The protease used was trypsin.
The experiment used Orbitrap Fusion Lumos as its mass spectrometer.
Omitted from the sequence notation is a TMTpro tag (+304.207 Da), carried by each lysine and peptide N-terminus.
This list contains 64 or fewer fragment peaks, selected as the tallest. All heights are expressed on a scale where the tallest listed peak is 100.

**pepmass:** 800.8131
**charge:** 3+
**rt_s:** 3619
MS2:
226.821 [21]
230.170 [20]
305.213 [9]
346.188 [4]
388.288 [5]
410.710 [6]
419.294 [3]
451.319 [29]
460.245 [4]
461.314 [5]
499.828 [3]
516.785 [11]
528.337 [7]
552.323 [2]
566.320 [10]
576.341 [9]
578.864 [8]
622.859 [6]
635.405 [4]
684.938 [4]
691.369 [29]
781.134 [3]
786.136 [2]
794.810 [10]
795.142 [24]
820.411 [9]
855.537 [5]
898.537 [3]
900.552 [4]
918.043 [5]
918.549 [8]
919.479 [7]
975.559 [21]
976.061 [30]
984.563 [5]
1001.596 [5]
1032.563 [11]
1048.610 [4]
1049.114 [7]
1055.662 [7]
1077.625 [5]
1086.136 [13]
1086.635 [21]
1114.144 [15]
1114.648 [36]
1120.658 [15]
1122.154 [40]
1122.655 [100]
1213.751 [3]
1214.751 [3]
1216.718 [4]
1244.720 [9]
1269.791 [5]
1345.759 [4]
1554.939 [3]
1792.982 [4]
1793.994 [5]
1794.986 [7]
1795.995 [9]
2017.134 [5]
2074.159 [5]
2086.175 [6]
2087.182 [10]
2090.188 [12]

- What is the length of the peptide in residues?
  It contains 13 residues.

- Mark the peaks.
  y1 +K at 451.32 | y3²⁺ +KD at 499.83 | y4 +G at 1055.66 | y4²⁺ at 528.34 | y5²⁺ +T at 578.86 | y6 +L at 1269.79 | y6²⁺ at 635.41 | y7²⁺ +V at 684.94 | y10²⁺ +EVI at 855.54 | b1 +R at 461.31 | b2 +D at 576.34 | b3 +D at 691.37 | b3²⁺ at 346.19 | b4 +E at 820.41 | b4²⁺ at 410.71 | b5 +V at 919.48 | b5²⁺ at 460.25 | b6 +I at 1032.56 | b6²⁺ at 516.79 | b7²⁺ +V at 566.32 | b8 +L at 1244.72 | b8²⁺ at 622.86 | b9 +T at 1345.76 | b11²⁺ +GK at 918.04 | b12²⁺ +D at 975.56 | a8 at 1216.72 | precursor-H2O³⁺ at 794.81 | precursor-NH3³⁺ at 795.14 | whole tag at 305.21 | b11²⁺ M+1 at 918.55 | b12²⁺ M+1 at 976.06

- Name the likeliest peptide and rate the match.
  RDDEVIVLTGKDK (very high, 99%)

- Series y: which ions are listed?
  y1, y3, y4, y5, y6, y7 and y10.